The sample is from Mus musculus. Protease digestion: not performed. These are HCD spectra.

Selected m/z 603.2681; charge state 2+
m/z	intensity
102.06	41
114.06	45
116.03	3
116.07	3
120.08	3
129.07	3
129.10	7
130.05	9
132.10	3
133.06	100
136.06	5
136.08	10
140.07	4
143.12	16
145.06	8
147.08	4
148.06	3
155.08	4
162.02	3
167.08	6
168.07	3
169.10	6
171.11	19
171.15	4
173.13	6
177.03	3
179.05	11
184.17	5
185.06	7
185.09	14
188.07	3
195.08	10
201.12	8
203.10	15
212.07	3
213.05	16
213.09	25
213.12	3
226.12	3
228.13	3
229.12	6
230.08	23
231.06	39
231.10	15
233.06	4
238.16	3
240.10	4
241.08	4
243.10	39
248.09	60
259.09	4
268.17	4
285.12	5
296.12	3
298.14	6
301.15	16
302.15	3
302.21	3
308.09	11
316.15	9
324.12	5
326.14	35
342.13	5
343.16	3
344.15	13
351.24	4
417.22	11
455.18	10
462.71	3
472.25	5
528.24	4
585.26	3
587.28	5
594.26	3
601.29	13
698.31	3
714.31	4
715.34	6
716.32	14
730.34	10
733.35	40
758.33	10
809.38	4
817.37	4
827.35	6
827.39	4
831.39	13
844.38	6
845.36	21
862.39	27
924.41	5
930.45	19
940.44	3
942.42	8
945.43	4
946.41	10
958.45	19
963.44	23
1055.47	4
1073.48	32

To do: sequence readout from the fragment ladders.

Precursor m/z 603.2681, charge 2+, neutral mass 1204.522 Da.

y series, reading in from the C-terminus, initial value water plus a proton (19.018):
y1 133.06: +114.04 = N
y2 248.09: +115.03 = D
y 733.35: +485.26 = an open gap
y 862.39: +129.04 = E
y 963.44: +101.05 = T
Final y -> MH+: 242.09 = tentatively N + Q, order unknown

b series, N-terminal residue first, counted from a proton (1.007):
b1 114.06: +113.05 = A with the terminal +42.01
b2 243.10: +129.04 = E
b3 344.15: +101.05 = T
b 758.33: +414.18 = an open gap
b 845.36: +87.03 = S
b 958.45: +113.09 = L/I
b 1073.48: +115.03 = D
What remains between the final b ion and the whole peptide (MH+, less water)? 114.04 = N

b 758.33 plus y 733.35 differs from the neutral mass plus two protons by 285.14 = tentatively E + R, or V + W, order unknown

Combined: (ac)-AETE[285.14]SLDN. These steps give only the mass of each gap. Any L could be I.

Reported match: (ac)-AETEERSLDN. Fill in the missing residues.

285.14 Da is ER, whose residues add up to 285.144.
Its calculated mass is 1204.521 Da, and the precursor gives 1204.522.

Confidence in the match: 0.99
Fragment annotation: 133.06 is y1; 248.09 is y2; 114.06 is b1; 102.06 is imm E; 733.35 is y6; 231.06 is y2-NH3; 243.10 is b2; 326.14 is b3-H2O; 1073.48 is b9; 862.39 is y7; 213.09 is int. ET-H2O; 230.08 is y2-H2O; 963.44 is y8; 845.36 is b7; 958.45 is b8; 930.45 is a8; 203.10 is int. ET-CO; 231.10 is int. ET; 716.32 is y6-NH3; 344.15 is b3; 455.18 is b4-H2O; 758.33 is b6; 946.41 is y8-NH3; 730.34 is a6; 316.15 is a3; 201.12 is int. SL; 715.34 is y6-H2O; 827.35 is b7-H2O; 229.12 is int. LD; 173.13 is int. SL-CO; 844.38 is y7-H2O; 587.28 is y5-NH3; 472.25 is int. RSLD; 817.37 is a7; 259.09 is int. EE; 528.24 is b9-H2O++; 1055.47 is b9-H2O; 241.08 is int. EE-H2O; 945.43 is y8-H2O; 116.03 is y1-NH3; 343.16 is y3-H2O; 940.44 is b8-H2O; 594.26 is parent-H2O++